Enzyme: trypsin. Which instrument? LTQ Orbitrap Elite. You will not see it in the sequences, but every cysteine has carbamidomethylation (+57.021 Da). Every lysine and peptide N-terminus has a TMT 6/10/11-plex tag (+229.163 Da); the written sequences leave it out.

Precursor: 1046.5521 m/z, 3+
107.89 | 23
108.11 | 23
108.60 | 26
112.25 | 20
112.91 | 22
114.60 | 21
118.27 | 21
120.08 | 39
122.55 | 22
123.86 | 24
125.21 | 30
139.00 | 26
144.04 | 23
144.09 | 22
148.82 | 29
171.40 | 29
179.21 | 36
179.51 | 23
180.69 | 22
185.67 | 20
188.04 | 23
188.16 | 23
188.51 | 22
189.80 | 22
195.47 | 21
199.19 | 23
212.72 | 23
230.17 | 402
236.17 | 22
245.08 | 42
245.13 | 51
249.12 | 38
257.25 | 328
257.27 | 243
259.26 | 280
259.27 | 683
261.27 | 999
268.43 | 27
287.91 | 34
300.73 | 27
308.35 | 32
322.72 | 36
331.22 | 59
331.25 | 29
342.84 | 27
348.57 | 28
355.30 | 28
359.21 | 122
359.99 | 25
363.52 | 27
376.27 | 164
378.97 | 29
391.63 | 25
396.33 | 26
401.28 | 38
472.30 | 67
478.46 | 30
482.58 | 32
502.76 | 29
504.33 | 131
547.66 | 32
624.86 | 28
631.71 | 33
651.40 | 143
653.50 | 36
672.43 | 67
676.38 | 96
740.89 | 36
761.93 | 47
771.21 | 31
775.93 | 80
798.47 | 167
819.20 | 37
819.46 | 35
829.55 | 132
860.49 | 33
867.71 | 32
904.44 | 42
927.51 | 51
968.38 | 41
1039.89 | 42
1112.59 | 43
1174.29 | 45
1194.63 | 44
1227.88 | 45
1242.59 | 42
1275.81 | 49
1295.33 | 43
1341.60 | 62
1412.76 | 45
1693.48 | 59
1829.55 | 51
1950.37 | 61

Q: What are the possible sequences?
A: ELKPFYDAQSVDEMVEFFQK
ID confidence: high
Could also be: n/a

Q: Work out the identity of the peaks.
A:
- 120.08: immonium F
- 230.17: tag ion
- 331.22: a1
- 359.21: b1
- 376.27: y1
- 472.30: b2
- 504.33: y2
- 651.40: y3
- 676.38: b7^2
- 775.93: b9^2
- 798.47: y4
- 829.55: b3
- 927.51: y5

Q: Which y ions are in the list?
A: y1, y2, y3, y4 and y5.

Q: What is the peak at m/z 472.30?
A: m/z 472.30: b2, the first 2 residues (EL), charge 1+.

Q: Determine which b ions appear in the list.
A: b1, b2, b3, b7 and b9.

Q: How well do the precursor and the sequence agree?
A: The deviation from the calculated m/z of 1046.5539 is -1.7 ppm.